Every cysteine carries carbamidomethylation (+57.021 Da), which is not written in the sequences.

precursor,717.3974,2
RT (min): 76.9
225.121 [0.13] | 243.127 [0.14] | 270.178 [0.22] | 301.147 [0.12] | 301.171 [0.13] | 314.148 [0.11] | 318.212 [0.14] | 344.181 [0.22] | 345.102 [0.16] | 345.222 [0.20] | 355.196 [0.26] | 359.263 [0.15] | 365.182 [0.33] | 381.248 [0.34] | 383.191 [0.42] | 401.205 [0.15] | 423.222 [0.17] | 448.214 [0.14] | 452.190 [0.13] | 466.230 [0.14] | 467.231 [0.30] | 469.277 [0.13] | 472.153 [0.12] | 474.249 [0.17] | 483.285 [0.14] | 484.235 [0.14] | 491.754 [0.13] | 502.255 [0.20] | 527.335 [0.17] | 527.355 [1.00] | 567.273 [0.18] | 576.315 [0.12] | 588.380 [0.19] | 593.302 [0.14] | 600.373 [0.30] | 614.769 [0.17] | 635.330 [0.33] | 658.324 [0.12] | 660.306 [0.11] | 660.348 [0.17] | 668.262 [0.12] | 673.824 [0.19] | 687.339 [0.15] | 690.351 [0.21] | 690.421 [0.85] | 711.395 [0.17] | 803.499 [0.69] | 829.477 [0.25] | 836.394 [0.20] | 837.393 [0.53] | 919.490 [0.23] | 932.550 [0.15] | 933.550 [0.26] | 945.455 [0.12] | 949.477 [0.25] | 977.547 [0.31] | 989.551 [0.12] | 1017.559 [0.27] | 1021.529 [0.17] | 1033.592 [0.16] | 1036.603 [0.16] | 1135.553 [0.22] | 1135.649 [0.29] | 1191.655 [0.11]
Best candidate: ELGTTELYPAVLK
How sure: 99%
Modifications: none; Formula: C66H108N14O21; Monoisotopic mass: 1432.7813 Da; Error: -0.8 ppm; Cleavages seen: 7 of 12; Precursor neutral mass: 1432.780 Da; Order not fixed by the main ion series: E1-L2, G3-T4, P9-A10, V11-K13
Ion assignments:
ion	m/z
b2-H2O	225.121
internal-TEL	344.181
y3	359.263
internal-PAVL	381.248
b4-H2O	383.191
b4	401.205
b5-H2O	484.235
b5	502.255
y5	527.355
y6	690.421
y7	803.499
y8	932.550
y9	1033.592
y11	1191.655

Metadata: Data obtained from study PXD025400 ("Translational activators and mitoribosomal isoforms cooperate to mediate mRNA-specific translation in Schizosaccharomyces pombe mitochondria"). Taxon: Schizosaccharomyces pombe 927. Recorded for this sample: material: mitochondria; extract: anti-cMyc immunoprecipitate. Digestion was done with trypsin. Spectrometer: timsTOF Pro.